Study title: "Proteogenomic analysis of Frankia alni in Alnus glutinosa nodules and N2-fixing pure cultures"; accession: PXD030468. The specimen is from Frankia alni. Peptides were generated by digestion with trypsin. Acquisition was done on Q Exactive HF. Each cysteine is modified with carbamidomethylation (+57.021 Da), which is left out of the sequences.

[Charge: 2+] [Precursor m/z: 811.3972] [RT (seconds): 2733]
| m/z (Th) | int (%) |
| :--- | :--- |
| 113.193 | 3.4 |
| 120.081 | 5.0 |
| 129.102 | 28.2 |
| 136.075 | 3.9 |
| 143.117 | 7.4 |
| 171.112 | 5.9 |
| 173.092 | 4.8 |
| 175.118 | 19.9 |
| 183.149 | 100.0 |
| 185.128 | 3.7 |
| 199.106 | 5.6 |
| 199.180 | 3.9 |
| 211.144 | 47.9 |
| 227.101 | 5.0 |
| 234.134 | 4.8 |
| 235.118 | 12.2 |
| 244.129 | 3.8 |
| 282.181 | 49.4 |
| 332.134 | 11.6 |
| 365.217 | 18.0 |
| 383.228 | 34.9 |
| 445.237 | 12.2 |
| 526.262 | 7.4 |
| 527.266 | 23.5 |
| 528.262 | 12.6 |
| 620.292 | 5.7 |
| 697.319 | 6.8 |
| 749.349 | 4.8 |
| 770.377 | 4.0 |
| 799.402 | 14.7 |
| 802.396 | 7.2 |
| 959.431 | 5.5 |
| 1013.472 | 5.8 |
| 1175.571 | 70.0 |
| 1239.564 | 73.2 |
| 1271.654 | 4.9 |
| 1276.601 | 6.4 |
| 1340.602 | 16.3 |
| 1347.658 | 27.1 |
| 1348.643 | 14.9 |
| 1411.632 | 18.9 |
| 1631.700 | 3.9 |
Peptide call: PIATPETYAQM[+15.9949]LDR
Confidence: 0.90
PTMs: oxidation on M11
Molecular formula: C70H112N18O24S
Monoisotopic mass: 1620.7818 Da
Mass error: -1.2 ppm
Intensity explained: 74%
Measured neutral mass: 1620.780 Da
Interpreted peaks: 136.075 = imm Y | 171.112 = internal-TP-CO | 173.092 = internal-AT | 175.118 = y1 | 183.149 = a2 | 185.128 = internal-IA | 199.106 = internal-TP | 211.144 = b2 | 227.101 = internal-PE | 282.181 = b3 | 365.217 = b4-H2O | 383.228 = b4 | 620.292 = y10++ | 697.319 = y12-H2O++ | 749.349 = y6 | 802.396 = prec-H2O++ | 1013.472 = y8 | 1175.571 = y10-CH4SO | 1239.564 = y10 | 1340.602 = y11 | 1347.658 = y12-CH4SO | 1411.632 = y12